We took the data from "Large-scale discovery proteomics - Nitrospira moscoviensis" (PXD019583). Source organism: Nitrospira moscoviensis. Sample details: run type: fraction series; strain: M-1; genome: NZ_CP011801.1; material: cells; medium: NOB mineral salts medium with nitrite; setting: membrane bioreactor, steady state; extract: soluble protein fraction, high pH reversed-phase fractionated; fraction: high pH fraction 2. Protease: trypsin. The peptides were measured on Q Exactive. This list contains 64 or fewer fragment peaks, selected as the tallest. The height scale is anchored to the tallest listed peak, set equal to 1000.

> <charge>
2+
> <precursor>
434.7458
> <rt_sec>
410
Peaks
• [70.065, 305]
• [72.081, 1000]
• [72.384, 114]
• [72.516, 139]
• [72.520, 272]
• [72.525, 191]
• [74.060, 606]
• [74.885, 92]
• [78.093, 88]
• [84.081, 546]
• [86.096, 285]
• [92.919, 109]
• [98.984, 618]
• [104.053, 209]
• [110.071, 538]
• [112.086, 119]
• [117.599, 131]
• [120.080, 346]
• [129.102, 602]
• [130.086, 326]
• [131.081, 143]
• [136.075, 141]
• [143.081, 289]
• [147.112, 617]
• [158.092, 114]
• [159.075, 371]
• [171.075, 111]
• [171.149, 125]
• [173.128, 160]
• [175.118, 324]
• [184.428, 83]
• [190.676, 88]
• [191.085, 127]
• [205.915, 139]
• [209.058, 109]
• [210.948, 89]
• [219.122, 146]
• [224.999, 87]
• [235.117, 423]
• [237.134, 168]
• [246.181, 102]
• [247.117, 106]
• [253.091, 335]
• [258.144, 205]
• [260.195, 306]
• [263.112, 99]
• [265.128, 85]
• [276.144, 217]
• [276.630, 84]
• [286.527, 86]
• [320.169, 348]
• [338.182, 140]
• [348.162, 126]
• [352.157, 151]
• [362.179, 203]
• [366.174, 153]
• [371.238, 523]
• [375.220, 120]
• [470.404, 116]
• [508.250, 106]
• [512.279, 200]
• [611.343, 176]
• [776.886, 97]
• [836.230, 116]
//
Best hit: TGVVHDIK [99%]
Modified residues: none
Chemical formula: C38H65N11O12
Precursor mass error: -5.0 ppm
Bonds covered: 6 of 7
Residues whose order the peaks leave open: T1-G2
Annotated peaks:
mz,ion
147.112,y1
260.195,y2
375.220,y3
512.279,y4
611.343,y5
159.075,b2
258.144,b3
129.102,y1-H2O
130.086,y1-NH3
74.060,a1
131.081,a2
352.157,internal VHD
366.174,internal HDI
72.081,imm. V
84.081,imm. K-NH3
86.096,imm. L/I
110.071,imm. H